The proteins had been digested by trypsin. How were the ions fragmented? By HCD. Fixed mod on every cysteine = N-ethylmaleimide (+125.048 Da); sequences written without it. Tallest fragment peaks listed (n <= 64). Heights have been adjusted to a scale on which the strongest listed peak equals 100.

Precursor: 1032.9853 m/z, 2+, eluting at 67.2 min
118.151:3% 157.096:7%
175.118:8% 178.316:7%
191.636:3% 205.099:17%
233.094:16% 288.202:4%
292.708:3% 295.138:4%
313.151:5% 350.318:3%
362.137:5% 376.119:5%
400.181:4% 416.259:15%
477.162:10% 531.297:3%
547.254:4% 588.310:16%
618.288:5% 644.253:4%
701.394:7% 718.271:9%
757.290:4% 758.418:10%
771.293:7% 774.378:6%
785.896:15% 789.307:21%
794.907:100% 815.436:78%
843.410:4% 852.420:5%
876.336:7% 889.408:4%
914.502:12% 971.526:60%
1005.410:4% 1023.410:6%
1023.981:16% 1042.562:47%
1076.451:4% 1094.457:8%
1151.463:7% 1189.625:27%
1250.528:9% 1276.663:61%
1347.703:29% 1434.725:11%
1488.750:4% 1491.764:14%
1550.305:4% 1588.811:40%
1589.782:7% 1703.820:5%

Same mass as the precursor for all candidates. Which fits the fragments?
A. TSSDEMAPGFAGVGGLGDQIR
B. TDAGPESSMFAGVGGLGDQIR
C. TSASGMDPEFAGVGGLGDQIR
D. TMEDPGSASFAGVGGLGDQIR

D. The b and y ion matches total 17 for A, 17 for B, 17 for C and 30 for D.

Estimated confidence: 99%
Explained peaks:
157.10,internal GV
175.12,y1
205.10,a2
233.09,b2
288.20,y2
313.15,internal PGSA
362.14,b3
376.12,internal MED
400.18,internal PGSAS
416.26,y3
477.16,b4
531.30,y4
547.25,internal PGSASF
588.31,y5
701.39,y6
718.27,b7
758.42,y7
771.29,b8-H2O
785.90,y17-H2O++
789.31,b8
794.91,y17++
815.44,y8
843.41,y18-H2O++
852.42,y18++
876.34,b9
914.50,y9
971.53,y10
1005.41,b10-H2O
1023.41,b10
1023.98,precursor-H2O++
1042.56,y11
1076.45,b11-H2O
1094.46,b11
1151.46,b12
1189.63,y12
1250.53,b13
1276.66,y13
1347.70,y14
1434.73,y15
1491.76,y16
1588.81,y17
1703.82,y18